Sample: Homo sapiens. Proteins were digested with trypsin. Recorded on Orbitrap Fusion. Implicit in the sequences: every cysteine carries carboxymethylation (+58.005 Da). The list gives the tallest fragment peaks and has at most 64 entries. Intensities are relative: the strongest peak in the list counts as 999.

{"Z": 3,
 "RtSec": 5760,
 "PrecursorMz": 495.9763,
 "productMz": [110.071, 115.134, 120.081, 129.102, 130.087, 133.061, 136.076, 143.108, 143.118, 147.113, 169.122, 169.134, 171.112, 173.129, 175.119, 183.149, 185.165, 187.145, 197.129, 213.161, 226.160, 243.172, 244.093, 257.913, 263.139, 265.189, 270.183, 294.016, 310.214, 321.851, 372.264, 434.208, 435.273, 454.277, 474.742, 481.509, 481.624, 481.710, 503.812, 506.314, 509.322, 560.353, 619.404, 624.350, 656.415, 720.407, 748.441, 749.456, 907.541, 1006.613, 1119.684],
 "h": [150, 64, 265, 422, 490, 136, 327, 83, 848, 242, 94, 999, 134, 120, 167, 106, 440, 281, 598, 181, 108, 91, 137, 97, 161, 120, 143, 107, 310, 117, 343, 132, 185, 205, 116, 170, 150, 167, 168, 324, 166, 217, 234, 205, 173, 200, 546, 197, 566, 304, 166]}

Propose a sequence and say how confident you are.
GIPVLVGLLDHPKK
Confidence: 99%

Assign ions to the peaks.
147.11	y1
372.26	y3
509.32	y4
624.35	y5
907.54	y8
454.28	y8(2+)
1006.61	y9
503.81	y9(2+)
1119.68	y10
560.35	y10(2+)
171.11	b2
129.10	y1-H2O
130.09	y1-NH3
720.41	y6-NH3
143.12	a2
270.18	int LVG
310.21	int IPV
110.07	immonium H

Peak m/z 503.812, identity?
The ion y9(2+) accounts for m/z 503.812: the last 9 residues (VGLLDHPKK), charge 2+.